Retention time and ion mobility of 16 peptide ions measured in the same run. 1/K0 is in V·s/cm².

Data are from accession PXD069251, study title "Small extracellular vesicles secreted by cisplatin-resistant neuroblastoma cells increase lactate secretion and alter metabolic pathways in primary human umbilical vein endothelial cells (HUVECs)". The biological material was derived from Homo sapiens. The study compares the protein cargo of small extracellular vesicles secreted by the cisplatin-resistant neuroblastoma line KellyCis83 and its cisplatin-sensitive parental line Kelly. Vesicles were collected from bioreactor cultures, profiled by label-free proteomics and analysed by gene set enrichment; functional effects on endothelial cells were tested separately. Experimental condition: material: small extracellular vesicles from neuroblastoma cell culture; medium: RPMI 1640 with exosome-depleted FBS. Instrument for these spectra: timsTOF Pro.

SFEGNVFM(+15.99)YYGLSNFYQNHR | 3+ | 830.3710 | 45.5 min | 1.019
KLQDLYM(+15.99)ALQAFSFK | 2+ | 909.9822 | 51.7 min | 1.126
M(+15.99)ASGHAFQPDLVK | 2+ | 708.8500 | 19.0 min | 1.012
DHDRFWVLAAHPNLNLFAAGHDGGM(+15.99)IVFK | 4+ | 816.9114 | 45.8 min | 1.053
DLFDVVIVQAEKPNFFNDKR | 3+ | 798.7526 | 49.4 min | 1.012
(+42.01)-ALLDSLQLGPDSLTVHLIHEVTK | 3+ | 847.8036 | 55.2 min | 1.016
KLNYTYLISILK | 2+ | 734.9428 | 45.2 min | 1.036
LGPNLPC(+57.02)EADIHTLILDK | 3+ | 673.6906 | 41.8 min | 0.902
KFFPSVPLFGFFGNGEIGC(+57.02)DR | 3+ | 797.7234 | 56.3 min | 0.931
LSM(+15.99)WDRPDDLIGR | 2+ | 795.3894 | 30.0 min | 1.056
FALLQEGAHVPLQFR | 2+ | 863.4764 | 41.3 min | 1.147
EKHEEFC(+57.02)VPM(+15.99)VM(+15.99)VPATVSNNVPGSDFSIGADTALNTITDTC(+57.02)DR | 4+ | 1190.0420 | 49.0 min | 1.025
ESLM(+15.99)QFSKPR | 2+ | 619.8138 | 14.5 min | 0.954
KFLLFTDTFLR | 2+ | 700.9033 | 47.0 min | 1.005
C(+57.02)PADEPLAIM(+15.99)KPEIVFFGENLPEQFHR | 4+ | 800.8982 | 47.2 min | 1.044
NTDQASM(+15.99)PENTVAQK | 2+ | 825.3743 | 10.9 min | 1.020